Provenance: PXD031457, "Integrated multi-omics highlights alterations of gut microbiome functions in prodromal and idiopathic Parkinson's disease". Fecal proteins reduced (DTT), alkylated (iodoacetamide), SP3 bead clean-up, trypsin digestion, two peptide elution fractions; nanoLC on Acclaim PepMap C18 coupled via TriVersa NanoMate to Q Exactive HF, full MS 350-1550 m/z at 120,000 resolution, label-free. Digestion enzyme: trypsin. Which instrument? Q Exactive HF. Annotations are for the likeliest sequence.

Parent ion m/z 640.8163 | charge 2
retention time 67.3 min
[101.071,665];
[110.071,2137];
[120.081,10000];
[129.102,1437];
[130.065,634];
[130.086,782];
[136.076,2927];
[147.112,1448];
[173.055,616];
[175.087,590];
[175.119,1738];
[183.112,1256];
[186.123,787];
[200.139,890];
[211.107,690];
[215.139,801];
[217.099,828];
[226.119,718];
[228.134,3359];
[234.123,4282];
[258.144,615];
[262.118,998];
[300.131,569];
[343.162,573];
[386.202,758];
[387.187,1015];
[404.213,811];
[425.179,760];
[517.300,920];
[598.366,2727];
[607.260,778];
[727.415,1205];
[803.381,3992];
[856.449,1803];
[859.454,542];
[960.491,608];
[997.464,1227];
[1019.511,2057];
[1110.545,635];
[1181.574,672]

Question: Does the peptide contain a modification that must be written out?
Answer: No reportable modification.

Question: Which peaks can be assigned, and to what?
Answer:
ion	m/z
Imm-F	120.08
Imm-Y	136.08
y1	175.12
int NI-28	200.14
int NI	228.13
a2	234.12
b2	262.12
b3	425.18
y5	598.37
y6	727.42
y7	856.45
y8	1019.51

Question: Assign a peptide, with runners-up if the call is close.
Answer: NFYEEPVNIR, firm, 98%

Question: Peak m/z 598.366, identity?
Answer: Assignment for m/z 598.366: y5, i.e. the last 5 residues (PVNIR), charge 1+.

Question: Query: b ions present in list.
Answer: b2 and b3.

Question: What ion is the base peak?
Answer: m/z 120.081: Imm-F, the immonium ion of phenylalanine.